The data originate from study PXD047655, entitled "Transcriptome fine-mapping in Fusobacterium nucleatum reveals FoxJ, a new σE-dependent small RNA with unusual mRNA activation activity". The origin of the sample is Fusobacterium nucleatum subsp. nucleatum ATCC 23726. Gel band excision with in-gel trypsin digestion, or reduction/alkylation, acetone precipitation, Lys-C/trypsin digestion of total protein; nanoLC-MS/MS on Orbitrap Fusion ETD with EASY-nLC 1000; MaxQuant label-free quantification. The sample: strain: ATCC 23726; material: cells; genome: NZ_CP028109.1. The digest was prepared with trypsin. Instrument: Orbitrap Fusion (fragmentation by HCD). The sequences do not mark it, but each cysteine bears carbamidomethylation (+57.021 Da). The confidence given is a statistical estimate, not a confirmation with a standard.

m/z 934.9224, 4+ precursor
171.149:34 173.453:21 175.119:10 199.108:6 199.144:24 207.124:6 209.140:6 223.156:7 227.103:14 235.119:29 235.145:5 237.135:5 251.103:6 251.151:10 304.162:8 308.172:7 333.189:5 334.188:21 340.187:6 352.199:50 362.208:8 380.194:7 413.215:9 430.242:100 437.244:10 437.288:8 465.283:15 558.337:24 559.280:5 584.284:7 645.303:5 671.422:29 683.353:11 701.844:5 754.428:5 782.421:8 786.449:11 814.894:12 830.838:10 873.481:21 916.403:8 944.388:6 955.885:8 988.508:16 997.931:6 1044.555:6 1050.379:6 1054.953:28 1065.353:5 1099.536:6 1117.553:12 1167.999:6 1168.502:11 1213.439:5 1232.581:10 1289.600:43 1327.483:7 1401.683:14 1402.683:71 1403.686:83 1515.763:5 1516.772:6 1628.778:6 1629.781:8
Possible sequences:
1. VVYSPHVYVCSGCGHEYNPEIGDEDSDIKPGTR (99%)
PTMs: only the fixed ones
Bonds covered: 20 of 32
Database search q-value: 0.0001
Neutral mass: 3735.660 Da
Residues whose order the peaks leave open: S4-H6, Y8-V9, C10-E16, P19-E20, G31-T32
Fragment matches: 175.119 -> y1 | 333.189 -> y3 | 430.242 -> y4 | 558.337 -> y5 | 671.422 -> y6 | 786.449 -> y7 | 873.481 -> y8 | 437.244 -> y8++ | 988.508 -> y9 | 1117.553 -> y10 | 559.280 -> y10++ | 1232.581 -> y11 | 1289.600 -> y12 | 645.303 -> y12++ | 1402.683 -> y13 | 701.844 -> y13++ | 1628.778 -> y15 | 814.894 -> y15++ | 199.144 -> b2 | 362.208 -> b3 | 683.353 -> b6 | 782.421 -> b7 | 1044.555 -> b9 | 916.403 -> b16++ | 997.931 -> b17++ | 1054.953 -> b18++ | 1167.999 -> b20++ | 413.215 -> y4-NH3 | 1099.536 -> y10-H2O | 171.149 -> a2 | 754.428 -> a7 | 199.108 -> PE-CO internal | 207.124 -> PH-CO internal | 209.140 -> HV-CO internal | 227.103 -> PE internal | 235.119 -> PH internal | 237.135 -> HV internal | 251.103 -> YS internal | 334.188 -> PHV internal | 340.187 -> PEI internal | 1168.502 -> b20++ M+1 | 1403.686 -> y13 M+1 | 1629.781 -> y15 M+1